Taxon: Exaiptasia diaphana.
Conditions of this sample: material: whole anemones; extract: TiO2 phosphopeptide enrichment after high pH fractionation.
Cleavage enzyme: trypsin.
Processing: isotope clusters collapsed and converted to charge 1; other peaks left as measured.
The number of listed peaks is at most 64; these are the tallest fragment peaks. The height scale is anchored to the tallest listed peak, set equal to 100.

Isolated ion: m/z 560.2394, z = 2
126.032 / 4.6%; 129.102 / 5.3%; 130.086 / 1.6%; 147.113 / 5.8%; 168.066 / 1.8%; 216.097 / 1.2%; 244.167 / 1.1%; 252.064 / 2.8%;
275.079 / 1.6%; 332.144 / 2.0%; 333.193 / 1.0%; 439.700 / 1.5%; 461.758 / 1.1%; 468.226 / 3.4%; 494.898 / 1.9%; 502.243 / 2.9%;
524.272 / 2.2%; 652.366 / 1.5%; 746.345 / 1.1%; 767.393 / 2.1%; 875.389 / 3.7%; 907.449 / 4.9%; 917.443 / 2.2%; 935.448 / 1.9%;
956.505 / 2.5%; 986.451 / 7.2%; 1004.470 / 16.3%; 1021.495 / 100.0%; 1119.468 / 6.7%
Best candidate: NS(+79.97)ADKTFEK (strong)
Chemical formula: C44H71N12O20P | Theoretical neutral mass: 1118.4645 Da | Error: -0.2 ppm | Matched intensity: 18% | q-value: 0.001 | Precursor neutral mass: 1118.464 Da | Order taken from the database: N1-A3, T6-E8
Peak identities:
1119.468  precursor
147.113  y1
129.102  y1-H2O
907.449  y8-H3PO4
875.389  b8-H3PO4
524.272  y4
767.393  y6
130.086  y1-NH3
652.366  y5
746.345  b7-H3PO4